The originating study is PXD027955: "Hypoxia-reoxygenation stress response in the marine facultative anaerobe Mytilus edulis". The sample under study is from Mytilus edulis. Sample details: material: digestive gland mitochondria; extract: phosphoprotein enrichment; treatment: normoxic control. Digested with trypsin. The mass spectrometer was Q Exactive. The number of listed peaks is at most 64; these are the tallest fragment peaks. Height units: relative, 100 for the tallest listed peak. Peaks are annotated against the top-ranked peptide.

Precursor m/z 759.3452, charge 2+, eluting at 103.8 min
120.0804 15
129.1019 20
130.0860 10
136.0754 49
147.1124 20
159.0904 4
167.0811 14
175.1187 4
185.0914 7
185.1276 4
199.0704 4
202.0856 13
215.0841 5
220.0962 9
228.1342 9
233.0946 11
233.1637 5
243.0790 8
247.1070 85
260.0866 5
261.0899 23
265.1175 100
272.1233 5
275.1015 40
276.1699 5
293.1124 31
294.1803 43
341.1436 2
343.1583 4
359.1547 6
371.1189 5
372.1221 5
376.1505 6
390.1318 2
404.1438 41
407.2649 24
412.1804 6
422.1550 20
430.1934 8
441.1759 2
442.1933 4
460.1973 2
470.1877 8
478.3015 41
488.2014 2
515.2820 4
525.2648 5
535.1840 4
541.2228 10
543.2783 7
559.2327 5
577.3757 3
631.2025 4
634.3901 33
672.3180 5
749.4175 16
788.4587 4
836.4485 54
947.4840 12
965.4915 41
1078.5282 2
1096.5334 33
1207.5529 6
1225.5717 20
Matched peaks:
147.1124,y1
294.1803,y2
407.2649,y3
478.3015,y4
634.3901,y6
749.4175,y7
836.4485,y8
965.4915,y9
1096.5334,y10
1225.5717,y11
293.1124,b2
422.1550,b3
129.1019,y1-H2O
130.0860,y1-NH3
276.1699,y2-H2O
947.4840,y9-H2O
1078.5282,y10-H2O
1207.5529,y11-H2O
275.1015,b2-H2O
404.1438,b3-H2O
535.1840,b4-H2O
265.1175,a2
185.1276,int(AL)
228.1342,int(GVA)
233.0946,int(EM-CO)
243.0790,int(EM-H2O)
260.0866,int(SDG)
261.0899,int(EM)
272.1233,int(DGV)
343.1583,int(DGVA)
359.1547,int(SDGV)
372.1221,int(EME-H2O)
390.1318,int(EME)
120.0804,imm(F)
136.0754,imm(Y)
Candidates:
  EYEMESDGVALFK (confidence 0.99)
PTMs: none
Calculated monoisotopic mass: 1516.6756 Da
Precursor mass error: +0.2 ppm
Share of listed intensity explained: 76%
Cleavages seen: 10 of 12
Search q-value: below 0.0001
Protein match: Protein disulfide-isomerase (MEDL_49254, A0A8S3TYR7)
Location: 191-203
Organism: Mytilus edulis